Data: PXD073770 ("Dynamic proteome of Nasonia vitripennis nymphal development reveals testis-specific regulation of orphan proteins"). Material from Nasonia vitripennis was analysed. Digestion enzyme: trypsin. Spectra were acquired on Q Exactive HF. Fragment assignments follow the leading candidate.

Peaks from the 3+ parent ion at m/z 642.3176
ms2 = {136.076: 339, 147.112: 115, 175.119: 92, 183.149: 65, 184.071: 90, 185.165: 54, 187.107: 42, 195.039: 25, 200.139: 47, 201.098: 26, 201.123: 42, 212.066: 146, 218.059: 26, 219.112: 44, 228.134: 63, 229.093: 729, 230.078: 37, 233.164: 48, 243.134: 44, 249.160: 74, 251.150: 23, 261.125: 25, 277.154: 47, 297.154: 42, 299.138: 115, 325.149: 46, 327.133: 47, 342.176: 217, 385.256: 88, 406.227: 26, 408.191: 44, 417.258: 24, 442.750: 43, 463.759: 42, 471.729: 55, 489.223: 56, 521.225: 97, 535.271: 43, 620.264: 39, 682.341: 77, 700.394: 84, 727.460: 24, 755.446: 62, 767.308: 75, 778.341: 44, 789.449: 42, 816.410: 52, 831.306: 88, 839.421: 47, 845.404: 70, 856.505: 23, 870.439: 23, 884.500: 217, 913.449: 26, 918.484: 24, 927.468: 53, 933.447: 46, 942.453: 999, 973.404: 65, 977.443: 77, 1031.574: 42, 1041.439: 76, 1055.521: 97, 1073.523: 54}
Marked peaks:
y(1) 147.112
y(3) 408.191
y(6) 831.306
y(8) 1041.439
y(8)++ 521.225
b(3) 417.258
b(6) 755.446
b(7) 884.500
b(7)++ 442.750
y(6)-CH4SO 767.308
y(8)-CH4SO 977.443
y(8)-CH4SO++ 489.223
a(2) 233.164
a(6) 727.460
a(7) 856.505
Top candidate: FLRPQLEPIM(ox)EM(ox)C(cam)TK
Confidence in the match: highly likely
Could also be: none
Modifications: oxidation on M10, oxidation on M12 and carbamidomethylation on C13
Bond coverage: 6 of 14
Source protein: TOG domain-containing protein (100114314, A0A7M7G908)
Protein positions: 248-262
Measured neutral mass: 1923.931 Da